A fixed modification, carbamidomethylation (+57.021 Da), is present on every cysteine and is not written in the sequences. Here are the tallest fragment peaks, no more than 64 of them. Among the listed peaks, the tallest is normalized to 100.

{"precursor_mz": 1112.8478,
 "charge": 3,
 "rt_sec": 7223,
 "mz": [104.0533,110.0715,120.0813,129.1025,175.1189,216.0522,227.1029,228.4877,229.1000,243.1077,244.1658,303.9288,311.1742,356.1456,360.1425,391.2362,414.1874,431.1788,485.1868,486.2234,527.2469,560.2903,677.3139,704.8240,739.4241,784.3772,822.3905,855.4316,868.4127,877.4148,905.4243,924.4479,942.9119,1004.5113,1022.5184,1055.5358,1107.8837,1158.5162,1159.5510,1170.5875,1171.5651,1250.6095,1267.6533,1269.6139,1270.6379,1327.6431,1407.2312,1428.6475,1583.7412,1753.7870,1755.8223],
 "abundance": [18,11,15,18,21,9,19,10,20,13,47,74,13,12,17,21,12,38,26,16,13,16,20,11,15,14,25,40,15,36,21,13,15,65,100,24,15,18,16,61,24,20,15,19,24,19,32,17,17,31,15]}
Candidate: LHEVDLDTVPMMAMPEEEVDSLAEYTFPK
Conf.: 90%
Other contenders: none
Modified residues: none
Elemental formula: C147H226N32O50S3
Precursor error: -2.2 ppm
Share of listed intensity explained: 63%
Bonds covered: 13 of 28
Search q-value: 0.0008
Precursor neutral mass: 3335.522 Da
Order taken from the database: L1-D7, T8-V9, M12-M14, P15-E16, S21-L22, E24-T26, P28-K29
Annotated peaks:
y2 +PK 244.1658
y3 +F 391.2362
y6 +EYT 784.3772
y7 +A 855.4316
y9 +SL 1055.5358
y10 +D 1170.5875
y11 +V 1269.6139
y15 1753.7870
y15 2+ 877.4148
b7 822.3905
b9 +TV 1022.5184
b10 2+ +P 560.2903
b11 +M 1250.6095
b14 +MAM 1583.7412
b16 2+ +PE 905.4243
y1-H2O 129.1025
y15-H2O 2+ 868.4127
b9-H2O 1004.5113
int(PE) 227.1029
int(PM) 229.1000
int(PEE) 356.1456
int(PMM) 360.1425
int(PMMA) 431.1788
int(PEEE) 485.1868
immonium M 104.0533
immonium H 110.0715
immonium F 120.0813

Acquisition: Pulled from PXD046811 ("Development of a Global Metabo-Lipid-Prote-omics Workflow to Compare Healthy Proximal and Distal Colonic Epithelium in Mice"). The sample is from Mus musculus. Sample conditions: genotype: wild type; health: healthy. Proteolytic enzyme: trypsin. Instrument: Q Exactive HF-X (fragmentation by HCD).